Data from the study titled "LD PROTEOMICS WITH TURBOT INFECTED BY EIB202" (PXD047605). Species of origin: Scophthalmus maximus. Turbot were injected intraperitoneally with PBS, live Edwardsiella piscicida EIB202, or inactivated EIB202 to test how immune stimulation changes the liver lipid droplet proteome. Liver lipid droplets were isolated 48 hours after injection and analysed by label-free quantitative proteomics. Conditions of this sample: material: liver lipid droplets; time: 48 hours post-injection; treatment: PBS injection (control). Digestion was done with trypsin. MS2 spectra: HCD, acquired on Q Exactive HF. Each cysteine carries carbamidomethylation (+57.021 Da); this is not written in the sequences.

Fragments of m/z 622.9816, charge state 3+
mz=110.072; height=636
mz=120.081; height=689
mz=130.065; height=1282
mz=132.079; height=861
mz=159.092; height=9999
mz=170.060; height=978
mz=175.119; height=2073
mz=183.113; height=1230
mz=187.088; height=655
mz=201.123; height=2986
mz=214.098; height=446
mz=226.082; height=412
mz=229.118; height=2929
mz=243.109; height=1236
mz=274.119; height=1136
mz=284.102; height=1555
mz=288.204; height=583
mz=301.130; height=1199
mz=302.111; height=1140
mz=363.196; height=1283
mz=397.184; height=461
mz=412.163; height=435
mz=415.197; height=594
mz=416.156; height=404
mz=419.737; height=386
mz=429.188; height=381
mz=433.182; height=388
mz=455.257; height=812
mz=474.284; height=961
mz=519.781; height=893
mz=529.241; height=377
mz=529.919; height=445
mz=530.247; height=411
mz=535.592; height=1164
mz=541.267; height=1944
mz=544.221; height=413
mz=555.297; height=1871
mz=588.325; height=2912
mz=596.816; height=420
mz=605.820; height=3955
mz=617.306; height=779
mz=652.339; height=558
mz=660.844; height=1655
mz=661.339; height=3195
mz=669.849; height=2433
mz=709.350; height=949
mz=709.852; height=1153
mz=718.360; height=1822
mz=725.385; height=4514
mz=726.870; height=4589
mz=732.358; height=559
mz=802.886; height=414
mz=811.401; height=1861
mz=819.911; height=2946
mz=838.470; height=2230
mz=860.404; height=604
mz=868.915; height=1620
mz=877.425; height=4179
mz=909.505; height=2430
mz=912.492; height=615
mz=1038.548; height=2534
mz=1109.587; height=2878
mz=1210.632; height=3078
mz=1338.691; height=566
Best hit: IDWNQTAEALHNWIR (99%)
Elemental formula: C84H123N25O24 | Explained intensity: 80% | Bonds covered: 14 of 14 | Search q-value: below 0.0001 | Order taken from the database: none
Peak labels: 175.119 = y1 | 288.204 = y2 | 474.284 = y3 | 588.325 = y4 | 725.385 = y5 | 363.196 = y5 2+ | 838.470 = y6 | 419.737 = y6 2+ | 909.505 = y7 | 455.257 = y7 2+ | 1038.548 = y8 | 519.781 = y8 2+ | 1109.587 = y9 | 555.297 = y9 2+ | 1210.632 = y10 | 605.820 = y10 2+ | 1338.691 = y11 | 669.849 = y11 2+ | 726.870 = y12 2+ | 819.911 = y13 2+ | 877.425 = y14 2+ | 229.118 = b2 | 415.197 = b3 | 529.241 = b4 | 596.816 = y10-H2O 2+ | 660.844 = y11-H2O 2+ | 661.339 = y11-NH3 2+ | 718.360 = y12-NH3 2+ | 811.401 = y13-NH3 2+ | 868.915 = y14-NH3 2+ | 397.184 = b3-H2O | 201.123 = a2 | 617.306 = precursor-NH3 3+ | 243.109 = int NQ | 301.130 = int WN | 416.156 = int DWN | 429.188 = int WNQ | 110.072 = imm(H) | 159.092 = imm(W)